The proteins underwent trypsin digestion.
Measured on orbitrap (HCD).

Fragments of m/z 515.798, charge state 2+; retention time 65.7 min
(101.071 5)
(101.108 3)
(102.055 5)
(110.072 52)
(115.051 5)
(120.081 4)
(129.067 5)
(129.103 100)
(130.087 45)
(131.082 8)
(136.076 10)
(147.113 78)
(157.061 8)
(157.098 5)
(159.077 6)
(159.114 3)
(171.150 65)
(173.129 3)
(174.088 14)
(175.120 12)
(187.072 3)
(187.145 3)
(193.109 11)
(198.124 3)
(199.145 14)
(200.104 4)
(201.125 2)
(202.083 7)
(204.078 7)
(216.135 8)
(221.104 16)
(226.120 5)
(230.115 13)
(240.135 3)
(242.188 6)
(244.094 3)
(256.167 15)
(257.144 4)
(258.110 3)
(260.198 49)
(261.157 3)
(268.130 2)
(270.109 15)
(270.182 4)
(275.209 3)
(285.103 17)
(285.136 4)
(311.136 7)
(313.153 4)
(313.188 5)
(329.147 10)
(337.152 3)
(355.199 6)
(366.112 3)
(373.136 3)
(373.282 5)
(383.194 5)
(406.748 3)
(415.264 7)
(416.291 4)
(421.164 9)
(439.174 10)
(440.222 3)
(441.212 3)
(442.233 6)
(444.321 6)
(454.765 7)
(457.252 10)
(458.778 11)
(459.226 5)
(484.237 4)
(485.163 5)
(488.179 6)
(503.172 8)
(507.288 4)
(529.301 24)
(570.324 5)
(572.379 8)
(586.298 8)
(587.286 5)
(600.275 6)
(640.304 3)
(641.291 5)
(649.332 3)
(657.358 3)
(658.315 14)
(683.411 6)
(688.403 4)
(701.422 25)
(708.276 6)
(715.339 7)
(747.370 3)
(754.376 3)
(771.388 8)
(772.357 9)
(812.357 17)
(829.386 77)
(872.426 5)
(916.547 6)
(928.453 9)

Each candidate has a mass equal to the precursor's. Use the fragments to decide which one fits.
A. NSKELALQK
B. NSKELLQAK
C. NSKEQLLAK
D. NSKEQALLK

D: NSKEQALLK. Matched b and y fragment ions: 9 for A, 9 for B, 11 for C and 14 for D.

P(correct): 99%
Fragment annotation: Q immonium 101.071; K immonium 101.108; E immonium 102.055; y1-H2O 129.103; y1-NH3 130.087; y1 147.113; a2 174.088; b2 202.083; b4++ 230.115; y2-H2O 242.188; y2 260.198; b5-H2O++ 285.136; internal EQA-H2O 311.136; b3-NH3 313.153; internal QAL 313.188; internal EQA 329.147; y3 373.282; y7-NH3++ 406.748; y7++ 415.264; b4-H2O 441.212; internal EQAL 442.233; y4 444.321; y8++ 458.778; b4 459.226; precursor-NH3++ 507.288; y5 572.379; b5 587.286; b6-H2O 640.304; b6-NH3 641.291; b6 658.315; y6-H2O 683.411; y6 701.422; b7-NH3 754.376; y8 916.547